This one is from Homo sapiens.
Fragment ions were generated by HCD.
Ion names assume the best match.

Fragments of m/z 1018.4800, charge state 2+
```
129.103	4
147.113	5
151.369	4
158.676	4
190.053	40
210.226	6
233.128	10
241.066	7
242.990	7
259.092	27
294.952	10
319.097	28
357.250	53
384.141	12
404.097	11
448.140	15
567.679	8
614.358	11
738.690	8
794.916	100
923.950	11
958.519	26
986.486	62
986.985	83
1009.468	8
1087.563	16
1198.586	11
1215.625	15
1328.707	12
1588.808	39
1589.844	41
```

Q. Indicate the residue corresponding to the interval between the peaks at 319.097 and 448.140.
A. The gap comes to 129.043. The residue that fits is glutamate (E), residue mass 129.043.

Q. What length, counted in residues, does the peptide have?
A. Length: 17 residues.

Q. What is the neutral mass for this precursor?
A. Taking the proton mass 1.00728 off the m/z and then multiplying by 2 gives 2034.945 Da.

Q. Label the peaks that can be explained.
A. 129.103 -> y1-H2O; 147.113 -> y1; 190.053 -> b1; 259.092 -> int. EE; 319.097 -> b2; 357.250 -> y3; 384.141 -> b3-CH4SO; 448.140 -> b3; 614.358 -> y6; 794.916 -> y14++; 923.950 -> y16++; 958.519 -> y9; 986.486 -> p-CH4SO++; 986.985 -> p-CH4SO++ isotope; 1009.468 -> p-H2O++; 1087.563 -> y10; 1198.586 -> y11-NH3; 1215.625 -> y11; 1328.707 -> y12; 1588.808 -> y14

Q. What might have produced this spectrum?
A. (ac)-M(ox)EEPYLQESKEEGAPLK
Estimated probability: 0.99